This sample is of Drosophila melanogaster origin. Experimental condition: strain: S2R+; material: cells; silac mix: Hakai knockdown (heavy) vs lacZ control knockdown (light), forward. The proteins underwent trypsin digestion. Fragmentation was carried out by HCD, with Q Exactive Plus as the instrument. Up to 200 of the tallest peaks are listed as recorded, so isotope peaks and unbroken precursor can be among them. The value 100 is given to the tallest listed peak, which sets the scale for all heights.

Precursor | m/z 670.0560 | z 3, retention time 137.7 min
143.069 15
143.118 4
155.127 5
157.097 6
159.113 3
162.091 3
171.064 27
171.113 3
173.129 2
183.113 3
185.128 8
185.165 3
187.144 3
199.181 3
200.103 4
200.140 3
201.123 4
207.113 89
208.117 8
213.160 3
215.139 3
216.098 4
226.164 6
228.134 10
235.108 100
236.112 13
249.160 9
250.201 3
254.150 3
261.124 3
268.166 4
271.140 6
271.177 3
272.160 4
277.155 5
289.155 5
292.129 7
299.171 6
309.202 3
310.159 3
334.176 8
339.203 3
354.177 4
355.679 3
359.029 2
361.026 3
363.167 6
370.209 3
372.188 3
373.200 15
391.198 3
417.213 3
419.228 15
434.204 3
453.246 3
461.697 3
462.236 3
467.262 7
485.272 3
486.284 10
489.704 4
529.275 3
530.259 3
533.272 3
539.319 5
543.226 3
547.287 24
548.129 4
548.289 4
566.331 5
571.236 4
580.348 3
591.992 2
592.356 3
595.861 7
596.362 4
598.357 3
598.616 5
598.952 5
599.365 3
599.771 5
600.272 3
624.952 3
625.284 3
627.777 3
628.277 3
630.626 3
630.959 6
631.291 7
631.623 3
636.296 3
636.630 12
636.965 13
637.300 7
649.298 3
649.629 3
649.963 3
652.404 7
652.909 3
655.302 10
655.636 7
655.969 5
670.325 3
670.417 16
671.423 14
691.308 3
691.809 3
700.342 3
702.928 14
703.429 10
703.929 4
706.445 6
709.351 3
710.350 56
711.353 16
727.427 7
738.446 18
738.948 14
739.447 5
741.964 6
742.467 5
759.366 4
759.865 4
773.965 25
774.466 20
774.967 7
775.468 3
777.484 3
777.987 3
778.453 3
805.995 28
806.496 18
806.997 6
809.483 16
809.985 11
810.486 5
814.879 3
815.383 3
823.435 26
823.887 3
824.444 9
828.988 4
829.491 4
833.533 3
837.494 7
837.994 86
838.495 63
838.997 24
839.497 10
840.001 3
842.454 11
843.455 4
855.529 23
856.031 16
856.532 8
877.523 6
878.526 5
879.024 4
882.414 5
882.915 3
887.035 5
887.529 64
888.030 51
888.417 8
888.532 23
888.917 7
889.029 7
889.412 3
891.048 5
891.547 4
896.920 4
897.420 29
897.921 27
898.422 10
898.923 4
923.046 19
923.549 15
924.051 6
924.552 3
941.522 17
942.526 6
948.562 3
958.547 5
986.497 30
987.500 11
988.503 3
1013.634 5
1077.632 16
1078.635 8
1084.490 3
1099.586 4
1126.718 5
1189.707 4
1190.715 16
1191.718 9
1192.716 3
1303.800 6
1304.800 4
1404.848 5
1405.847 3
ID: YAVGAAATILK[Label:13C(6)15N(2)]VDQIIM[Oxidation]AK[Label:13C(6)15N(2)]
Reliability: near certain, 99%
Calculated monoisotopic mass: 2007.1409 Da; Precursor error: +2.6 ppm; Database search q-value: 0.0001
Explained peaks: 143.12 [int(AV-CO)]; 155.13 [y1]; 157.10 [int(VG)]; 171.11 [int(AV)]; 187.14 [int(TI-CO)]; 200.10 [int(GAA)]; 207.11 [a2]; 208.12 [a2 M+1]; 215.14 [int(TI)]; 226.16 [y2]; 228.13 [int(AVG)]; 235.11 [b2]; 236.11 [b2 M+1]; 250.20 [int(LK[Label:13C(6)15N(2)])]; 271.14 [int(GAAA)]; 299.17 [int(AVGA)]; 309.20 [y3-CH4SO]; 334.18 [b3]; 373.20 [y3]; 391.20 [b4]; 462.24 [b5]; 486.28 [y4]; 533.27 [b6]; 539.32 [y9(2+)]; 595.86 [y10(2+)]; 596.36 [y10(2+) M+1]; 652.40 [y11(2+)]; 652.91 [y11(2+) M+1]; 702.93 [y12(2+)]; 703.43 [y12(2+) M+1]; 703.93 [y12(2+) M+2]; 706.45 [y13-CH4SO(2+)]; 727.43 [y6]; 738.45 [y13(2+)]; 738.95 [y13(2+) M+1]; 739.45 [y13(2+) M+2]; 741.96 [y14-CH4SO(2+)]; 742.47 [y14-CH4SO(2+) M+1]; 773.97 [y14(2+)]; 774.47 [y14(2+) M+1]; 774.97 [y14(2+) M+2]; 775.47 [y14(2+) M+3]; 777.48 [y15-CH4SO(2+)]; 777.99 [y15-CH4SO(2+) M+1]; 778.45 [y7-CH4SO]; 806.00 [y16-CH4SO(2+)]; 806.50 [y16-CH4SO(2+) M+1]; 807.00 [y16-CH4SO(2+) M+2]; 809.48 [y15(2+)]; 809.99 [y15(2+) M+1]; 810.49 [y15(2+) M+2]; 828.99 [y16-H2O(2+)]; 829.49 [y16-H2O(2+) M+1]; 837.99 [y16(2+)]; 838.50 [y16(2+) M+1]; 839.00 [y16(2+) M+2]; 839.50 [y16(2+) M+3]; 842.45 [y7]; 843.46 [y7 M+1]; 855.53 [y17-CH4SO(2+)]; 856.03 [y17-CH4SO(2+) M+1]; 856.53 [y17-CH4SO(2+) M+2]; 877.52 [y8-CH4SO]; 878.53 [y8-CH4SO M+1]; 887.53 [y17(2+)]; 888.03 [y17(2+) M+1]; 888.53 [y17(2+) M+2]; 889.03 [y17(2+) M+3]; 891.05 [y18-CH4SO(2+)]; 891.55 [y18-CH4SO(2+) M+1]; 923.05 [y18(2+)]; 923.55 [y18(2+) M+1]; 924.05 [y18(2+) M+2]; 924.55 [y18(2+) M+3]; 941.52 [y8]; 942.53 [y8 M+1]; 1013.63 [y9-CH4SO]; 1077.63 [y9]; 1078.64 [y9 M+1]; 1126.72 [y10-CH4SO]; 1190.72 [y10]; 1191.72 [y10 M+1]; 1192.72 [y10 M+2]; 1303.80 [y11]; 1304.80 [y11 M+1]; 1404.85 [y12]; 1405.85 [y12 M+1]